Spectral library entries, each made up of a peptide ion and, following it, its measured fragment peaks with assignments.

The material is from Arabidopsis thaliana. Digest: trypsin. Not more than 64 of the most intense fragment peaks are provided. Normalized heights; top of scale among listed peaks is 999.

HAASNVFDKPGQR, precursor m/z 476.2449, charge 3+
159.046 110
159.113 415
163.996 156
166.061 169
175.120 322 y1
197.924 153
209.104 188 b2
219.149 372
239.095 371
242.823 153
244.131 225 internal-DK
250.583 168
251.151 198
342.199 180
344.161 247
420.217 572
457.254 999 y4
481.217 584 b5
530.785 249 y9²⁺
577.262 259
580.280 429 b6
585.344 527 y5
702.370 834
765.379 432
842.388 269 b8
847.449 534 y7
P(correct): 99%

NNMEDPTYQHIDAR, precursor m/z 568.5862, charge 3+
147.112 109
166.061 62
167.045 93
171.130 311
175.119 233 y1
181.080 97
184.071 230
195.040 155
199.124 218
201.122 122
212.066 275 b2-NH3
215.138 60
216.098 130
229.093 370 b2
235.119 164
237.137 311
246.155 999 y2
249.098 108
251.150 92 internal-HI
261.076 88
267.108 165
296.123 111
326.079 154
338.181 142
343.106 128 b3-NH3
360.134 90 b3
361.182 305 y3
376.114 69 internal-MED
411.748 105
428.226 111
437.250 59
460.273 392
465.243 121
474.264 173 y4
497.317 132
501.805 63
502.248 82 y8²⁺
541.307 305
541.778 112 y9-H2O²⁺
550.337 208
550.776 978 y9²⁺
551.099 456
559.317 127
559.822 423
578.326 117
586.366 110
608.292 164 y10²⁺
611.324 588 y5
615.346 296
654.389 168
663.806 100 y11-H2O²⁺
672.814 125 y11²⁺
685.435 195
721.382 59 y6-H2O
722.365 95 y6-NH3
730.407 113
739.386 433 y6
822.490 75
855.398 249
902.448 496 y7
919.545 413
924.483 114
1003.502 220 y8
1100.545 251 y9
P(correct): 99%

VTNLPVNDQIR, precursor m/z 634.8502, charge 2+
147.112 26
169.133 13
173.128 25 a2
175.118 37 y1
183.112 59 b2-H2O
187.143 11
200.138 46 internal-NL-CO
201.121 36 b2
216.098 49 internal-TN
226.081 12
227.175 38
228.133 14 internal-NL
235.142 25
243.107 14
262.139 48
297.156 135 b3-H2O
313.152 15
315.165 123 b3
400.254 35 a4
409.206 123
416.260 54 y3
421.228 52 y7²⁺
428.250 34 b4
522.249 27
606.357 13 b6-H2O
645.329 52 y5
720.351 18
744.393 65 y6
786.429 64
823.429 18
841.449 999 y7
899.510 11
954.536 76 y8
1068.580 105 y9
P(correct): 99%